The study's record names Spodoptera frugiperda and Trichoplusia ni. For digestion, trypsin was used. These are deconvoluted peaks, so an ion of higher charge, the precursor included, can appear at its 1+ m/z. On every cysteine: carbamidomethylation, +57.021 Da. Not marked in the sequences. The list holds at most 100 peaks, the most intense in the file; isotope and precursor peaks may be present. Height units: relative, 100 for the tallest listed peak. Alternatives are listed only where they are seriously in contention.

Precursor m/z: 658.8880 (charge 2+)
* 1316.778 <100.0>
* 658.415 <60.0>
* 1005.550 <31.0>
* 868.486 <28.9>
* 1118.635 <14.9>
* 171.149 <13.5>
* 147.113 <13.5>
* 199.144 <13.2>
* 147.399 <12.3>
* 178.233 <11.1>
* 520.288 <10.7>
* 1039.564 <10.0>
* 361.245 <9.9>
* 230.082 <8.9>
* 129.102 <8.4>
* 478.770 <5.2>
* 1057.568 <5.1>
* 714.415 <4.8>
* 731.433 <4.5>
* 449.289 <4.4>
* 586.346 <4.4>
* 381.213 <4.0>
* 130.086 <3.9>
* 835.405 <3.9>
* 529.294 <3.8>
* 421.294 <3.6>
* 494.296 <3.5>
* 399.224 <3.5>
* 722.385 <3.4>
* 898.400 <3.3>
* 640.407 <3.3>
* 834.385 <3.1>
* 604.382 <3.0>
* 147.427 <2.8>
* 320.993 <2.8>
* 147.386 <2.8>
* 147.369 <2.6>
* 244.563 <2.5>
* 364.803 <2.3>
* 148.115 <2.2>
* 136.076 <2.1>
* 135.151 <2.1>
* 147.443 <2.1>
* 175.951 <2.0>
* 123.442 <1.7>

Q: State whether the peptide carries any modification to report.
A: No, none.

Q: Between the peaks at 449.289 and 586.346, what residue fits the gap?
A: The observed gap, 137.057, agrees with the residue mass of histidine (H), 137.059.

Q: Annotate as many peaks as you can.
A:
y1-H2O	129.102
y1-NH3	130.086
y1	147.113
a2	171.149
b2	199.144
y3	361.245
a4	421.294
b4	449.289
b8++	478.770
b9-H2O++	520.288
b9++	529.294
b5	586.346
y6	731.433
y7	868.486
y8	1005.550
b9-H2O	1039.564
y9	1118.635
p	1316.778

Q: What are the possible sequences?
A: VVIHHQLETLK
Estimated probability: 0.99
Other candidates: none close

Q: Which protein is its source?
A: Importin-11 isoform X1 (LOC113503327, A0A7E5WLI0, Trichoplusia ni), residues 973 to 983.

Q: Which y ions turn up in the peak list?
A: y1, y3, y6, y7, y8 and y9.

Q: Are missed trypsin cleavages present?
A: No, none.